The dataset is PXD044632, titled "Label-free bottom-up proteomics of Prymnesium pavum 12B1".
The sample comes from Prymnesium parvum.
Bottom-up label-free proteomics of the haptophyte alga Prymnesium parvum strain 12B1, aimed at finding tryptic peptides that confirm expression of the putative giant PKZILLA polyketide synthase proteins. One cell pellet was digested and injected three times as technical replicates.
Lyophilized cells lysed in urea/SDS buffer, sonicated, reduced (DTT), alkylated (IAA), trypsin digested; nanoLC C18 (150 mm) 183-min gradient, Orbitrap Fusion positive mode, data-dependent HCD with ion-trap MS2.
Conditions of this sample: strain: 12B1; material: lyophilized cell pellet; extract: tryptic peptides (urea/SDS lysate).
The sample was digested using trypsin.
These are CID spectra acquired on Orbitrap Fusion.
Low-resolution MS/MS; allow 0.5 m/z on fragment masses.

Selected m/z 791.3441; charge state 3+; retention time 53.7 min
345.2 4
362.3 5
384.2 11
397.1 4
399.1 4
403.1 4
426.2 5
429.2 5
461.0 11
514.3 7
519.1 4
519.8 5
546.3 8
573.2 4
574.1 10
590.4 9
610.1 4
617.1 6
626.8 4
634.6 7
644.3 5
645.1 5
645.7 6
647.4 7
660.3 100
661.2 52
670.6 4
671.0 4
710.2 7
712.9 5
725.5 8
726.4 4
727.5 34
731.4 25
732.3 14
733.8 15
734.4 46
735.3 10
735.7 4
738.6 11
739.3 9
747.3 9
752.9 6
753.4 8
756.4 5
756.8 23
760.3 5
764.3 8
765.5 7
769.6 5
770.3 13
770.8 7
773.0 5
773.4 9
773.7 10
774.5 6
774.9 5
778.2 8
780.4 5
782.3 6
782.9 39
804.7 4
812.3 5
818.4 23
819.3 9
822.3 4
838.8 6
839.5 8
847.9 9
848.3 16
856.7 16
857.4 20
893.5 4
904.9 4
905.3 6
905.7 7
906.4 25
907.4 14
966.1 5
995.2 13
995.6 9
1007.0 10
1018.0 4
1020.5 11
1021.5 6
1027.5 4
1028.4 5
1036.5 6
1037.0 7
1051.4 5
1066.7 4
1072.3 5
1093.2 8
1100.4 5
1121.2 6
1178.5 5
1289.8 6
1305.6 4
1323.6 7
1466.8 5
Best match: (+42.01)-MKPAEHSLEEGTDSSAPSDEGR
Conf.: very likely
Elemental formula: C95H150N28O41S
Theoretical neutral mass: 2371.0234 Da
Mass error: -5.4 ppm
Share of listed intensity explained: 33%
Organism: Prymnesium parvum
Fragment ions: y6 = 660.3 | y6 13C = 661.2 | b13²⁺ = 734.4 | y7 = 731.4 | y8 = 818.4 | b16²⁺ = 856.7 | y21³⁺ or b21³⁺ = 733.8 | y7 13C = 732.3 | y10 = 1020.5 | y8 13C = 819.3 | b16-H2O²⁺ = 847.9 | y10 13C = 1021.5 | y12 = 1178.5 | b3 = 399.1